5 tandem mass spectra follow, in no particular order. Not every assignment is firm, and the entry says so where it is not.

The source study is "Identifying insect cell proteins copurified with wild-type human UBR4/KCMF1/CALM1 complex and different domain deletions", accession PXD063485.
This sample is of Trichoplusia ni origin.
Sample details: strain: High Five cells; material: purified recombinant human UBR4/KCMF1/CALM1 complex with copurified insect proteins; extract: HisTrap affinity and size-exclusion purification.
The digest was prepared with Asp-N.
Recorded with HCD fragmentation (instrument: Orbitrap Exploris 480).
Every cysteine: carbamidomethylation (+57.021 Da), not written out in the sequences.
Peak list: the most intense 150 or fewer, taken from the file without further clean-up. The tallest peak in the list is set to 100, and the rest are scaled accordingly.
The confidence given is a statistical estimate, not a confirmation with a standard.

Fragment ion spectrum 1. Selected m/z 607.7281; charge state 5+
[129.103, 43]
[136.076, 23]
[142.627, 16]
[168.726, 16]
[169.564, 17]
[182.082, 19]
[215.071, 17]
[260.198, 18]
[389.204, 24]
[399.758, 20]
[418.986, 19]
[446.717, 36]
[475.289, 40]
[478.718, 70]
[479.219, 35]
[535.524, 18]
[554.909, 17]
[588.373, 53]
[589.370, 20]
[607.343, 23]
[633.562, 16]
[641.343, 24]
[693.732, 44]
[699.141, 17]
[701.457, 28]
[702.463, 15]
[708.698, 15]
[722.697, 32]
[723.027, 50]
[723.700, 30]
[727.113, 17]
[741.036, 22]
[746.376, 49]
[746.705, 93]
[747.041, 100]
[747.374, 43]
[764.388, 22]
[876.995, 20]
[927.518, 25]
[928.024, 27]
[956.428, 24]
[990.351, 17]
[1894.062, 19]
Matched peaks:
260.198 → y2+
475.289 → y4+
588.373 → y5+
701.457 → y6+
399.758 → y7++
876.995 → y16++
927.518 → y17++
693.732 → y19+++
956.428 → b8+
478.718 → b8++
722.697 → b19+++
746.376 → b20+++
129.103 → y1-H2O+
479.219 → b8++ 13C
702.463 → y6+ 13C
723.027 → b19+++ 13C
746.705 → b20+++ 13C
747.041 → b20+++ 13C2
747.374 → b20+++ 13C3
928.024 → y17++ 13C
Top hit: DSRVHVM[Oxidation]DPKTGEILRGEEAPLLSQLK
Assignment confidence: 90%
Other contenders: n/a
Formula: C130H220N38O43S | Monoisotopic mass: 3033.5917 Da | Residues whose order the peaks leave open: D1-D8, P9-K10, G12-E19, S24-Q25, L26-K27

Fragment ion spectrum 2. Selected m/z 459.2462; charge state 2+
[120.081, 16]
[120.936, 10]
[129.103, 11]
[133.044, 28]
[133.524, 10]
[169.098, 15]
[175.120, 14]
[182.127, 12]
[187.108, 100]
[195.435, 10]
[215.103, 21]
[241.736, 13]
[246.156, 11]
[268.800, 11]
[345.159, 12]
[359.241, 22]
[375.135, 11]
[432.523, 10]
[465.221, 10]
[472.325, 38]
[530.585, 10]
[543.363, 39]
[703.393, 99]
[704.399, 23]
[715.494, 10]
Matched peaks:
175.120 → y1+
246.156 → y2+
359.241 → y3+
472.325 → y4+
543.363 → y5+
703.393 → y6+
215.103 → b2+
375.135 → b3+
187.108 → a2+
345.159 → int. CAL
133.044 → immonium C(cam)
704.399 → y6+ 13C
Top hit: DVCALLAR
Assignment confidence: 99%
Other contenders: n/a
Formula: C38H68N12O12S | Monoisotopic mass: 916.4800 Da | Residues whose order the peaks leave open: D1-V2

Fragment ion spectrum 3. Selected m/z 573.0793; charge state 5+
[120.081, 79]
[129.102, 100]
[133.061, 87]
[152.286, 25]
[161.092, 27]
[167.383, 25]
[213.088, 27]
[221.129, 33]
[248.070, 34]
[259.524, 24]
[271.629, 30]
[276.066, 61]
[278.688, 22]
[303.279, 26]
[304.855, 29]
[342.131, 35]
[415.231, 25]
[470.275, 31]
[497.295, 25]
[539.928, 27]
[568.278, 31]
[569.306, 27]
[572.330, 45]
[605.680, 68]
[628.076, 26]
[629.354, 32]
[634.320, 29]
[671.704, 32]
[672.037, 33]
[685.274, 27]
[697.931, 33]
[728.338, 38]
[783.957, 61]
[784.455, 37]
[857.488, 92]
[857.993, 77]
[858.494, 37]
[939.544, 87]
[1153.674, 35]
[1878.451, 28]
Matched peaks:
939.544 → y7+
470.275 → y7++
1153.674 → y9+
697.931 → y11++
783.957 → y13++
857.488 → y14++
605.680 → y15+++
276.066 → b2+
248.070 → a2+
213.088 → int. PD
342.131 → int. PDE
120.081 → immonium F
784.455 → y13++ 13C
857.993 → y14++ 13C
858.494 → y14++ 13C2
Top hit: DCPDETNQSTFGDIKTLPKKRTYF
Assignment confidence: 90%
Other contenders: n/a
Formula: C125H193N33O42S | Monoisotopic mass: 2860.3702 Da | Residues whose order the peaks leave open: D1-C2, P3-S9, G12-D13, I14-K15, T16-L17, P18-F24

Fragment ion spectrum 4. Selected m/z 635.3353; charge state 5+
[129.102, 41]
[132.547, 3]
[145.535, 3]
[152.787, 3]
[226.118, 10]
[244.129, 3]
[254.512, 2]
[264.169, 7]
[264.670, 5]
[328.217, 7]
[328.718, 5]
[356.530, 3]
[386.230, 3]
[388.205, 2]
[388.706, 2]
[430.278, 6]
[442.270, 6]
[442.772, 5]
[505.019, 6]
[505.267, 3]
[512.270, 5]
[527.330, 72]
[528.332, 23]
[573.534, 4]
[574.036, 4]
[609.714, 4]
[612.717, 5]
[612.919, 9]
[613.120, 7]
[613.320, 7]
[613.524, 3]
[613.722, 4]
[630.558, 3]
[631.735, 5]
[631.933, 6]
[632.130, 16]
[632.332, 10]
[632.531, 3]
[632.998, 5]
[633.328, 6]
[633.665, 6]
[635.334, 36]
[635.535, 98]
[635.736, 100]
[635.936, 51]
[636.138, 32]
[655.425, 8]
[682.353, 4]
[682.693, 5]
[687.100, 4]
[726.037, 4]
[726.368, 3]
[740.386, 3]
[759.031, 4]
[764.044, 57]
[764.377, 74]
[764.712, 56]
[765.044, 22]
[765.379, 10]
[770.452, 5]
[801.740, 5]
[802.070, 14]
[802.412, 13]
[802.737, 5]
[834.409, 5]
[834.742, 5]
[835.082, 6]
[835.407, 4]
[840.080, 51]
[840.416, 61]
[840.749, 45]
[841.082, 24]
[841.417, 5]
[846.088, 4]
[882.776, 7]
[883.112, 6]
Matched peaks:
430.278 → y4+
527.330 → y5+
264.169 → y5++
655.425 → y6+
328.217 → y6++
770.452 → y7+
442.270 → y8++
632.998 → b16+++
764.044 → b19+++
801.740 → b20+++
840.080 → b21+++
882.776 → b22+++
631.735 → p-H2O^5
631.933 → p-NH3^5
635.334 → p^5
244.129 → int. DK
328.718 → y6++ 13C
442.772 → y8++ 13C
528.332 → y5+ 13C
632.130 → p-NH3^5 13C
632.332 → p-NH3^5 13C2
632.531 → p-NH3^5 13C3
633.328 → b16+++ 13C
633.665 → b16+++ 13C2
635.535 → p^5 13C
635.736 → p^5 13C2
635.936 → p^5 13C3
764.377 → b19+++ 13C
764.712 → b19+++ 13C2
765.044 → b19+++ 13C3
840.416 → b21+++ 13C
840.749 → b21+++ 13C2
841.082 → b21+++ 13C3
883.112 → b22+++ 13C
Top hit: [Acetyl]-ARYGQRPENALKRANEFMDLDKPARAL
Assignment confidence: 60%
Other contenders: n/a

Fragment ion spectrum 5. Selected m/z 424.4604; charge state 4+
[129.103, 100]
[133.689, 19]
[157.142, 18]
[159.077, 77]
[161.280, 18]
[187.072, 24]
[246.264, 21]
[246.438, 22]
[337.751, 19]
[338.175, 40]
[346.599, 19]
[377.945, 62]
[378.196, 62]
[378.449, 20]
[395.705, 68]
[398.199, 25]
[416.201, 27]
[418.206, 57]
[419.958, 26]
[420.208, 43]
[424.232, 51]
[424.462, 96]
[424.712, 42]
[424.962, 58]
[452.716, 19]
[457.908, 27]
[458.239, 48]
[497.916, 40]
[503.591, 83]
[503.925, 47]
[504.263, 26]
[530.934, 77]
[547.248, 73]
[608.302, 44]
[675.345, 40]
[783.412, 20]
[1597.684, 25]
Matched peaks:
418.206 → y3+
547.248 → y4+
675.345 → y5+
338.175 → y5++
608.302 → y10++
457.908 → y11+++
503.591 → y12+++
377.945 → y12++++
395.705 → y13++++
187.072 → b2+
159.077 → a2+
419.958 → p-H2O++++
420.208 → p-NH3++++
424.462 → p++++
378.196 → y12++++ 13C
378.449 → y12++++ 13C2
424.712 → p++++ 13C
424.962 → p++++ 13C2
503.925 → y12+++ 13C
504.263 → y12+++ 13C2
Top hit: DAHRPGEEKKEENR
Assignment confidence: 90%
Other contenders: n/a
Formula: C68H111N25O26 | Monoisotopic mass: 1693.8132 Da | Residues whose order the peaks leave open: P5-K9, E12-R14